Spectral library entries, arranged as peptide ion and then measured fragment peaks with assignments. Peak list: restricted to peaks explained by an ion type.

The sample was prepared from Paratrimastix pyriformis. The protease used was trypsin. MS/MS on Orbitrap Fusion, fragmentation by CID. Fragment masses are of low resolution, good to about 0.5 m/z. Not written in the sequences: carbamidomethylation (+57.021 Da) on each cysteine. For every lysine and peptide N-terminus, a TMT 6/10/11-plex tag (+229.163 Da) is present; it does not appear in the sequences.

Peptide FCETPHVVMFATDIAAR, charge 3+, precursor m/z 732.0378
501.3[100.00] [b6^2];
600.3[97.95] [b8^2];
665.9[94.24] [y12^2 or b9^2];
550.9[88.18] [b7^2];
1094.7[67.33] [y10];
864.5[55.22] [y8 or b5];
995.5[47.05] [y9];
717.3[45.17] [y7];
974.7[35.01] [b15^2];
714.6[31.20] [y13^2];
646.3[31.05] [y6];
767.3[21.79] [b4];
882.9[20.86] [b13^2];
1193.8[18.31] [y11];
1001.4[17.59] [b6];
774.7[17.04] [b11^2];
430.4[16.76] [y4];
939.4[15.52] [b14^2];
996.5[13.79] [y9 13C];
718.5[13.21] [y7 13C];
317.3[10.09] [y3];
545.3[9.71] [y5]
Chance of being right: 0.99

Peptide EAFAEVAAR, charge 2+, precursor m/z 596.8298
777.4[100.00] [b5];
416.3[61.33] [y4];
763.4[47.19] [y7];
834.4[42.46] [y8];
947.6[33.20] [b7];
876.4[29.17] [b6];
587.8[26.07] [p-H2O^2];
1018.6[23.28] [b8];
359.3[22.75] [b1];
577.2[20.81] [b3];
430.3[16.05] [b2];
331.3[13.75] [a1];
616.4[11.04] [y6];
749.4[8.67] [a5];
175.2[8.14] [y1];
545.4[7.62] [y5];
300.2[7.12] [y3-NH3];
229.2[6.09] [y2-NH3]
Chance of being right: 0.99

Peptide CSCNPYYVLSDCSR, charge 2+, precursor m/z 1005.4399
1259.7[100.00] [y10];
751.2[81.54] [b4];
1174.5[65.48] [b7];
1588.7[60.99] [b11];
422.3[59.38] [y3];
1273.7[52.64] [b8];
996.7[41.89] [p-H2O^2];
836.4[36.67] [y7];
1386.7[34.33] [b9];
737.2[29.88] [y6];
1011.5[28.17] [b6];
1373.7[27.00] [y11];
983.6[26.44] [a6];
624.2[21.28] [y5];
1146.6[21.11] [a7];
1620.7[21.07] [y13];
723.3[18.04] [a4];
752.2[15.92] [b4 13C];
720.3[15.56] [y6-NH3];
637.1[14.50] [b3];
477.3[14.23] [b2];
1533.6[13.89] [y12];
999.3[12.96] [y8];
390.2[12.32] [b1];
1473.6[11.86] [b10]
Chance of being right: 0.99